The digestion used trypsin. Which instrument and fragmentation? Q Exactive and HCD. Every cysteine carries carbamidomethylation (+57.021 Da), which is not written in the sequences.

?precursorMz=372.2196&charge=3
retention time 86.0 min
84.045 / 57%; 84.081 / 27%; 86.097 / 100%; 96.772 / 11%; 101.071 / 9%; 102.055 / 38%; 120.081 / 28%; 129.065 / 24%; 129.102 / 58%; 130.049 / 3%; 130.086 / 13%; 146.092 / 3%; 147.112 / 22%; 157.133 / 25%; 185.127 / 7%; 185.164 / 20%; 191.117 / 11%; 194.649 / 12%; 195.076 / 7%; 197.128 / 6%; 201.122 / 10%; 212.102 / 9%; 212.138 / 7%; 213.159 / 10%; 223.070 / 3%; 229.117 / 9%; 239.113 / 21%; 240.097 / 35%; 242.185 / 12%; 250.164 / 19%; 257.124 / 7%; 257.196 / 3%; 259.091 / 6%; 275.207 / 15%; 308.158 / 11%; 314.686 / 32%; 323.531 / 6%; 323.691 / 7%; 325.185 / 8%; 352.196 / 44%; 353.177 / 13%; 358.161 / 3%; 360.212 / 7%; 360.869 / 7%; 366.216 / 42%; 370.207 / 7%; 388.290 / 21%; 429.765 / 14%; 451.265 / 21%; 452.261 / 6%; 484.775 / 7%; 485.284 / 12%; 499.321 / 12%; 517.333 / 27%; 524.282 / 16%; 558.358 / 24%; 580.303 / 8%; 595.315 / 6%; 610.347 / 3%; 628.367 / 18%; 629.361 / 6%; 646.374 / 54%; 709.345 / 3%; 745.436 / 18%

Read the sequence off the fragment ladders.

The precursor has m/z 372.2196 and charge 3+, which gives a neutral mass of 1113.637 Da.

y ladder, starting at 19.018 for water plus a proton, read from the C-terminus:
y1 147.112: +128.094 = K
y2 275.207: +128.095 = K
y3 388.290: +113.083 = L/I
y4 517.333: +129.043 = E
y5 646.374: +129.041 = E
y6 745.436: +99.062 = V
What is left from the last y ion to MH+: 369.21 = a gap, not read here

With a proton (1.007) as the starting point, the b ladder from the N-terminus reads:
b2 257.124: +256.117 = perhaps Q + Q
b3 370.207: +113.083 = L/I

The steps fix <256.117>LVEELKK, where a mass stands for residues that they leave open. Each L may be isoleucine.

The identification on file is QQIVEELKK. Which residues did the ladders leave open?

QQ accounts for the 256.117 gap (calc. 256.117).
Its calculated mass is 1113.639 Da, and the precursor gives 1113.637.

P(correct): 0.99
Annotation: 84.045 imm(E-H2O), 84.081 imm(K-NH3), 86.097 imm(L/I), 101.071 a1, 102.055 imm(E), 129.102 y1-H2O, 130.086 y1-NH3, 147.112 y1, 185.164 int(IV-CO), 194.649 y3²⁺, 201.122 int(VE-CO), 213.159 int(IV), 229.117 int(VE), 239.113 b2-H2O, 240.097 b2-NH3, 242.185 int(LK), 250.164 y4-H2O²⁺, 257.124 b2, 257.196 y2-H2O, 259.091 int(EE), 275.207 y2, 314.686 y5-H2O²⁺, 323.691 y5²⁺, 352.196 b3-H2O, 353.177 b3-NH3, 358.161 int(VEE), 366.216 precursor-H2O³⁺, 370.207 b3, 388.290 y3, 429.765 y7²⁺, 451.265 b4-H2O, 484.775 b8²⁺, 485.284 y8-NH3²⁺, 499.321 y4-H2O, 517.333 y4, 580.303 b5-H2O, 628.367 y5-H2O, 646.374 y5, 709.345 b6-H2O, 745.436 y6